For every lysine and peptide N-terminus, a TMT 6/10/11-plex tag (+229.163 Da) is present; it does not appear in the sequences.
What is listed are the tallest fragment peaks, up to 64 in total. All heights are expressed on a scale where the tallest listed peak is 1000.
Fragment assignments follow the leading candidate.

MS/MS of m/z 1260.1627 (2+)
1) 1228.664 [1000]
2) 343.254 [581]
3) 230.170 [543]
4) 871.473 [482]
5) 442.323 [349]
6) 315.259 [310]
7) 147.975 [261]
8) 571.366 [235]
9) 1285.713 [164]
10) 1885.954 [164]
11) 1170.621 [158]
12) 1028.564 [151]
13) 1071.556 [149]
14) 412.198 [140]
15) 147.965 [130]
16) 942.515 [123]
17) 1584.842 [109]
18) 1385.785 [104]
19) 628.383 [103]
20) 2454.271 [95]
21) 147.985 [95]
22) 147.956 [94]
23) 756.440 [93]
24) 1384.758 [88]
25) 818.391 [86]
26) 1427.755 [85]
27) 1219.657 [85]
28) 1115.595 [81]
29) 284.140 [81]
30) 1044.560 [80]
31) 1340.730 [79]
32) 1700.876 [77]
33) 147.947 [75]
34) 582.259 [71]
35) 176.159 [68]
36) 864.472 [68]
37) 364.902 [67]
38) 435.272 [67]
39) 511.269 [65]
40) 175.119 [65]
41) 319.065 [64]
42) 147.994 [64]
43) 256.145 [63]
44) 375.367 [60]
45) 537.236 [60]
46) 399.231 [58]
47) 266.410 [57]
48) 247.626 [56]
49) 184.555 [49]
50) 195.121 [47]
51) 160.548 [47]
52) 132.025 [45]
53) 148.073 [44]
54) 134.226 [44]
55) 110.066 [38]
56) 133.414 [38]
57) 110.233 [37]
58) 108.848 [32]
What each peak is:
- b1, 343.254
- cleaved tag, 230.170
- b6, 871.473
- b2, 442.323
- a1, 315.259
- b3, 571.366
- y11-CH4SO, 1285.713
- b9, 1170.621
- y8-CH4SO, 1028.564
- b8, 1071.556
- internal PWQ, 412.198
- b7, 942.515
- b4, 628.383
- b5, 756.440
- b12, 1427.755
- y9-CH4SO, 1115.595
- b11, 1340.730
- y3, 435.272
- internal PWQV, 511.269
- y1, 175.119
Putative peptide: IVEGQDAEVGLSPWQVM[Oxidation]LFR
Posterior probability: 99%
PTMs: oxidation on M17
Elemental formula: C111[13C]4H180N27[15N]O33S
Calculated monoisotopic mass: 2518.3093 Da
Explained intensity: 51%
Bonds covered: 13 of 19
From protein: Prothrombin (F2, P00735)
Position in protein: 367-386
Species: Bos taurus
Measured neutral mass: 2518.311 Da

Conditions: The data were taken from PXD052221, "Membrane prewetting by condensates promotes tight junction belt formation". Sample species: Canis lupus familiaris. Cleavage enzyme: trypsin. Analysis was carried out on Orbitrap Fusion Lumos.